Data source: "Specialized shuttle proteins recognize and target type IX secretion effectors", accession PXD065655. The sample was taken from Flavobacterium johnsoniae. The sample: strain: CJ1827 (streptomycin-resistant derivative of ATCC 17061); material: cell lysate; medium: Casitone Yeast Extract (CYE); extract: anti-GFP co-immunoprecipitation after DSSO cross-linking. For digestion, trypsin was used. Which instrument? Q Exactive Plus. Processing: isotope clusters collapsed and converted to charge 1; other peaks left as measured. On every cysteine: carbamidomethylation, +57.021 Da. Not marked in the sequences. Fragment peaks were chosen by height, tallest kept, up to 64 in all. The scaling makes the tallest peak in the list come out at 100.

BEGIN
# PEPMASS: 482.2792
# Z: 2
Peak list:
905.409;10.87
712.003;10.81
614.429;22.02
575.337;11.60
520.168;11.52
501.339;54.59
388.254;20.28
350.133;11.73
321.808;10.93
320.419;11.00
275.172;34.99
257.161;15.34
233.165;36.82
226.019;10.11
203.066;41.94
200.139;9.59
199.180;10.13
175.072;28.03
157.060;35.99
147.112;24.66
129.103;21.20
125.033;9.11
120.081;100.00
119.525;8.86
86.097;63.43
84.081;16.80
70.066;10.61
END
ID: SDFIIIQK, confident, 99%
Formula: C45H74N10O13 | Monoisotopic mass: 962.5437 Da | Mass error: +0.2 ppm | Cleavages seen: 6 of 7 | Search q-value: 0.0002 | Neutral mass: 962.544 Da
Explained peaks:
  147.112 y1
  275.172 y2
  388.254 y3
  501.339 y4
  614.429 y5
  203.066 b2
  350.133 b3
  129.103 y1-H2O
  257.161 y2-H2O
  175.072 a2
  84.081 imm(K-NH3)
  86.097 imm(L/I)
  120.081 imm(F)